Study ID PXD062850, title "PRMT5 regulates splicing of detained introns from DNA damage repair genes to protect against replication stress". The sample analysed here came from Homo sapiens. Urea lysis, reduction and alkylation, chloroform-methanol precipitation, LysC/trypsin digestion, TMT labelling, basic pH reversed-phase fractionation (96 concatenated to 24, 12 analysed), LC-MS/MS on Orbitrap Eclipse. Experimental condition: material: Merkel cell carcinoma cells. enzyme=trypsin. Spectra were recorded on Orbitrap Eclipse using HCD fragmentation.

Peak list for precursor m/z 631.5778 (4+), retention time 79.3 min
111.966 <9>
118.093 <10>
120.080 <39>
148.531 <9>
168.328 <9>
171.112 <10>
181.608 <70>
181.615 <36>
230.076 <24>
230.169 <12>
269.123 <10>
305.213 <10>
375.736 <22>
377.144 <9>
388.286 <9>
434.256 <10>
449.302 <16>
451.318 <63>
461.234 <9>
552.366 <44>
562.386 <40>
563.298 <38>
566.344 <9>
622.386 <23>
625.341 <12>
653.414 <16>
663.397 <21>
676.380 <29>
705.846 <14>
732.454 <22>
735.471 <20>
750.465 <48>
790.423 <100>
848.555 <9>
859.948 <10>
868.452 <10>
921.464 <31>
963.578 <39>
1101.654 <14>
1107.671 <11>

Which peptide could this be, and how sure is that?
[TMTpro]-EELNMIDNFFSEPTTK[TMTpro]
Probability: 99%

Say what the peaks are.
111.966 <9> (unassigned)
118.093 <10> (unassigned)
120.080 <39> (Imm-F)
148.531 <9> (unassigned)
168.328 <9> (unassigned)
171.112 <10> (unassigned)
181.608 <70> (unassigned)
181.615 <36> (unassigned)
230.076 <24> (internal DN)
230.169 <12> (unassigned)
269.123 <10> (unassigned)
305.213 <10> (whole tag)
375.736 <22> (y4++)
377.144 <9> (internal DNF)
388.286 <9> (unassigned)
434.256 <10> (b1)
449.302 <16> (unassigned)
451.318 <63> (y1)
461.234 <9> (unassigned)
552.366 <44> (y2)
562.386 <40> (unassigned)
563.298 <38> (b2)
566.344 <9> (unassigned)
622.386 <23> (unassigned)
625.341 <12> (unassigned)
653.414 <16> (y3)
663.397 <21> (unassigned)
676.380 <29> (b3)
705.846 <14> (unassigned)
732.454 <22> (y4-H2O)
735.471 <20> (unassigned)
750.465 <48> (y4)
790.423 <100> (b4)
848.555 <9> (unassigned)
859.948 <10> (unassigned)
868.452 <10> (unassigned)
921.464 <31> (b5)
963.578 <39> (unassigned)
1101.654 <14> (unassigned)
1107.671 <11> (unassigned)

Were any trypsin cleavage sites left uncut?
None.

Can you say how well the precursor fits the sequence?
The m/z should be 631.5788 in theory, so the error is -1.5 ppm.

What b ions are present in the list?
b1, b2, b3, b4 and b5.

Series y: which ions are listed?
y1, y2, y3 and y4.